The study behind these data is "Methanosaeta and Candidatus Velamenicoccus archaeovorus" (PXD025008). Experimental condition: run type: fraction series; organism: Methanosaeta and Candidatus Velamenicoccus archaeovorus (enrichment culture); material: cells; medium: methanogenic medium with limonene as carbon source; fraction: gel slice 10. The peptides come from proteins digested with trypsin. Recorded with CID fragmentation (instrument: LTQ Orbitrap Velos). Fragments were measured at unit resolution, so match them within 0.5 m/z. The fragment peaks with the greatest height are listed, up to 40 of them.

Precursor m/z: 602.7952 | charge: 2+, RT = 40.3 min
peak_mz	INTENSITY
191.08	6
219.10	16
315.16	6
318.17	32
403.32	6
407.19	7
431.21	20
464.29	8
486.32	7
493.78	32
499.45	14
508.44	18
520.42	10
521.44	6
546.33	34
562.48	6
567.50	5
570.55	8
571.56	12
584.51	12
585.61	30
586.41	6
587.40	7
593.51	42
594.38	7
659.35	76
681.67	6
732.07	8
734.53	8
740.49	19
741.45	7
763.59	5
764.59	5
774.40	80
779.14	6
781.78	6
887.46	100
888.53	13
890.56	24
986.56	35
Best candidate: AFVIDPGDDAGK
Certainty: 99%
Molecular formula: C53H81N13O19
Mass error: -1.1 ppm
Intensity explained: 66%
Bonds covered: 5 of 11
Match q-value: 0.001
Precursor neutral mass: 1203.576 Da
Residues the ladder does not order: P6-K12
Annotation: 191.08 [a2] | 219.10 [b2] | 318.17 [b3] | 403.32 [a4] | 431.21 [b4] | 493.78 [y10++] | 546.33 [b5] | 567.50 [y11++] | 593.51 [precursor-H2O++] | 659.35 [y7] | 774.40 [y8] | 887.46 [y9] | 888.53 [y9 iso1] | 986.56 [y10]